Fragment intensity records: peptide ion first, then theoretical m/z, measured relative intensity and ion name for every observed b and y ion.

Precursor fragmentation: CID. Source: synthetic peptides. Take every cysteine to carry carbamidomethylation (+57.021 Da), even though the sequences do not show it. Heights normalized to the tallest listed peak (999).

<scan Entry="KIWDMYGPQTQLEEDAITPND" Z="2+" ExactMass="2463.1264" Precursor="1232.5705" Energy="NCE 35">
<mz_values>345.140 428.266 446.188 543.293 559.272 610.792 630.309 674.333 731.363 745.336 795.885 837.396 860.406 874.379 894.418 917.919 953.438 991.471 1003.421 1009.980 1060.504 1109.030 1116.505 1119.529 1166.052 1220.577 1345.612 1348.635 1461.719 1473.670 1570.723 1590.762 1627.745 1719.805 1790.808 1834.832 1905.869 1921.848</mz_values>
<intensity_values>154 115 999 115 38 77 154 192 77 192 77 692 77 192 576 154 346 115 154 154 884 154 307 346 423 154 115 384 384 77 461 269 653 231 192 231 269 38</intensity_values>
<ion>"y3" "b3" "y4" "b4" "y5" "b10++" "y6" "b5" "b12++" "y7" "b13++" "b6" "b14++" "y8" "b7" "b15++" "b16++" "b8" "y9" "b17++" "b18++" "b19++" "y10" "b9" "b20++" "b10" "y12" "b11" "b12" "y13" "y14" "b13" "y15" "b14" "y16" "b15" "b16" "y17"</ion>
</scan>

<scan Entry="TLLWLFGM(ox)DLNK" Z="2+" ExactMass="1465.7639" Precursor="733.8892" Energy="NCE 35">
<mz_values>215.139 261.156 328.223 347.165 374.240 477.242 489.267 514.302 570.281 627.386 636.302 683.365 693.324 774.455 831.476 840.392 953.476 978.512 1093.539 1139.555 1206.623 1252.639 1320.666</mz_values>
<intensity_values>40 80 170 10 50 10 200 290 120 829 150 50 859 310 70 999 699 110 50 460 170 110 100</intensity_values>
<ion>"b2" "y2" "b3" "y6++" "y3" "y8++" "y4" "b4" "y9++" "b5" "y5" "y11++" "y6" "b6" "b7" "y7" "y8" "b8" "b9" "y9" "b10" "y10" "b11"</ion>
</scan>

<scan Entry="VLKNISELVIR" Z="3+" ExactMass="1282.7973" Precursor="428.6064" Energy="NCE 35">
<mz_values>175.119 194.139 213.160 228.152 250.681 284.694 288.203 315.203 328.211 341.255 358.719 387.271 392.732 415.261 449.274 455.298 498.808 500.355 536.330 555.350 568.382 592.872 629.398 655.414 716.430 784.456 897.540 943.557</mz_values>
<intensity_values>62 21 219 31 156 21 437 62 250 21 94 739 395 31 219 21 114 531 999 42 104 260 395 83 31 219 52 10</intensity_values>
<ion>"y1" "y3++" "b2" "b4++" "y4++" "b5++" "y2" "y5++" "b6++" "b3" "y6++" "y3" "b7++" "y7++" "b8++" "b4" "b9++" "y4" "y9++" "b10++" "b5" "y10++" "y5" "b6" "y6" "b7" "b8" "y8"</ion>
</scan>

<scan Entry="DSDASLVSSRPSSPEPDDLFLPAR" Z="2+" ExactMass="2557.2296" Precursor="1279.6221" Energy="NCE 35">
<mz_values>456.293 603.361 716.445 831.472 892.452 985.503 1018.480 1042.045 1043.552 1085.561 1121.079 1172.595 1178.593 1202.565 1222.109 1269.647 1356.679 1515.692 1540.764 1612.745 1727.772 1842.799</mz_values>
<intensity_values>20 20 579 410 30 20 70 20 300 30 999 10 50 20 809 40 30 170 170 40 290 260</intensity_values>
<ion>"y4" "y5" "y6" "y7" "y16++" "y18++" "b10" "y19++" "y9" "y20++" "y21++" "y10" "y22++" "b12" "y23++" "y11" "y12" "b15" "y14" "b16" "b17" "b18"</ion>
</scan>

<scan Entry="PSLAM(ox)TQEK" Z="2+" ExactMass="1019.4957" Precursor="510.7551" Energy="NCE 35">
<mz_values>147.113 185.092 276.155 298.176 362.171 369.213 404.214 418.713 462.229 505.262 516.249 617.296 652.297 723.334 745.355 836.418 874.398 923.450</mz_values>
<intensity_values>21 247 75 161 11 140 75 75 54 193 21 21 387 999 86 967 172 634</intensity_values>
<ion>"y1" "b2" "y2" "b3" "y6++" "b4" "y3" "y7++" "y8++" "y4" "b5" "b6" "y5" "y6" "b7" "y7" "b8" "y8"</ion>
</scan>

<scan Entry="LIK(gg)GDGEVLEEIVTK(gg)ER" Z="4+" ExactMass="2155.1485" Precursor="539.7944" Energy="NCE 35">
<mz_values>175.119 227.175 235.160 304.162 321.184 324.177 349.695 373.711 410.894 414.217 430.253 443.917 463.751 469.313 486.931 494.775 505.939 520.293 526.335 546.299 559.296 584.814 615.838 618.339 641.362 644.001 647.347 649.335 661.353 665.372 681.695 698.383 705.877 729.894 746.416 755.412 758.404 805.935 815.918 827.426 844.429 859.500 926.494 988.542</mz_values>
<intensity_values>20 80 10 70 20 100 10 80 170 120 40 290 130 30 100 50 50 190 80 60 300 40 999 20 50 380 210 80 20 240 100 30 90 30 90 40 40 20 10 140 20 20 50 10</intensity_values>
<ion>"y1" "b2" "b3++" "y2" "b5++" "y4++" "b6++" "y5++" "y9+++" "b7++" "y6++" "y10+++" "b8++" "b3" "y11+++" "y7++" "y12+++" "b9++" "b4" "y3" "y8++" "b10++" "y9++" "b15+++" "b5" "y15+++" "y4" "b11++" "b16+++" "y10++" "y16+++" "b6" "b12++" "y11++" "y5" "b13++" "y12++" "b14++" "y13++" "b7" "y14++" "y6" "b8" "y7"</ion>
</scan>

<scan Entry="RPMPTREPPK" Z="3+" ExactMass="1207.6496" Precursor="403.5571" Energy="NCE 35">
<mz_values>147.113 244.166 254.161 341.218 370.205 385.202 412.735 434.727 470.261 483.253 526.781 531.779 824.462</mz_values>
<intensity_values>10 40 50 280 80 80 20 999 10 809 60 80 20</intensity_values>
<ion>"y1" "y2" "b2" "y3" "b6++" "b3" "y7++" "b7++" "y4" "b8++" "y9++" "b9++" "y7"</ion>
</scan>

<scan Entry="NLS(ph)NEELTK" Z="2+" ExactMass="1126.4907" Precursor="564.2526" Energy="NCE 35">
<mz_values>228.134 248.160 361.245 395.133 450.689 490.287 507.231 509.176 619.330 638.218 733.373 767.261 880.345 900.371 981.392 1013.455</mz_values>
<intensity_values>260 110 110 70 40 100 390 10 80 60 180 50 50 999 50 10</intensity_values>
<ion>"b2" "y2" "y3" "b3" "y7++" "y4" "y8++" "b4" "y5" "b5" "y6" "b6" "b7" "y7" "b8" "y8"</ion>
</scan>

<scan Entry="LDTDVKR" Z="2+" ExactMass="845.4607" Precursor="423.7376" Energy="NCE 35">
<mz_values>175.119 229.118 303.214 309.682 330.166 367.196 402.282 445.193 517.309 544.261 618.357 733.384</mz_values>
<intensity_values>50 190 80 999 170 300 230 50 140 40 450 110</intensity_values>
<ion>"y1" "b2" "y2" "y5++" "b3" "y6++" "y3" "b4" "y4" "b5" "y5" "y6"</ion>
</scan>

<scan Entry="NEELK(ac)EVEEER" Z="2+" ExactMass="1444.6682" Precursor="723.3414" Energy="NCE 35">
<mz_values>244.093 304.162 373.135 393.187 395.682 433.204 442.722 480.735 486.219 507.243 537.277 562.247 571.764 601.799 636.286 656.325 661.315 666.320 785.368 790.358 884.436 960.463 1013.479 1073.547 1142.521 1202.590 1271.564</mz_values>
<intensity_values>160 140 240 20 70 390 10 40 250 30 110 739 20 350 40 440 470 90 250 999 480 769 270 460 180 500 200</intensity_values>
<ion>"b2" "y2" "b3" "b6++" "y6++" "y3" "b7++" "y7++" "b4" "b8++" "y8++" "y4" "b9++" "y9++" "b10++" "b5" "y5" "y10++" "b6" "y6" "b7" "y7" "b8" "y8" "b9" "y9" "b10"</ion>
</scan>

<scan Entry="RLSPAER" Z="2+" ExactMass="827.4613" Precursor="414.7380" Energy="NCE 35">
<mz_values>175.119 227.642 236.629 270.192 304.162 336.687 357.224 375.199 454.277 472.251 525.314 559.283 654.357 672.367</mz_values>
<intensity_values>688 67 44 133 44 821 400 155 44 333 333 222 999 400</intensity_values>
<ion>"y1" "b4++" "y4++" "b2" "y2" "y6++" "b3" "y3" "b4" "y4" "b5" "y5" "b6" "y6"</ion>
</scan>

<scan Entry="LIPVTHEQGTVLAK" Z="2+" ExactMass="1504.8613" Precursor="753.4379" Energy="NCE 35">
<mz_values>542.293 588.372 640.354 716.430 845.473 982.532 1083.579 1279.700</mz_values>
<intensity_values>40 10 999 10 20 40 40 40</intensity_values>
<ion>"y10++" "y6" "y12++" "y7" "y8" "y9" "y10" "y12"</ion>
</scan>

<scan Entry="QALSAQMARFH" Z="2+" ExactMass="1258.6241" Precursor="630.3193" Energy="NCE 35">
<mz_values>200.103 303.145 313.187 331.166 400.219 459.246 471.256 474.229 479.250 530.283 552.785 566.290 599.315 661.324 730.355 789.382 801.392 860.420 947.452 957.493 1060.536 1104.562</mz_values>
<intensity_values>85 237 288 68 102 237 119 186 51 440 423 220 457 322 51 271 51 220 305 254 135 999</intensity_values>
<ion>"b2" "y2" "b3" "y5++" "b4" "y3" "b5" "y8++" "b9++" "y4" "b10++" "y10++" "b6" "y5" "b7" "y6" "b8" "y7" "y8" "b9" "y9" "b10"</ion>
</scan>

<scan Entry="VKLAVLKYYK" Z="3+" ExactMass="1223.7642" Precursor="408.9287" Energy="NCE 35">
<mz_values>147.113 228.171 301.171 310.176 341.255 357.713 442.766 473.239 499.308 511.360 539.837 563.355 601.334 624.444 714.419 813.487 884.524</mz_values>
<intensity_values>20 70 20 20 20 30 110 110 999 50 20 549 80 30 50 40 20</intensity_values>
<ion>"y1" "b2" "y4++" "y2" "b3" "y5++" "y7++" "y3" "y8++" "b5" "b9++" "y9++" "y4" "b6" "y5" "y6" "y7"</ion>
</scan>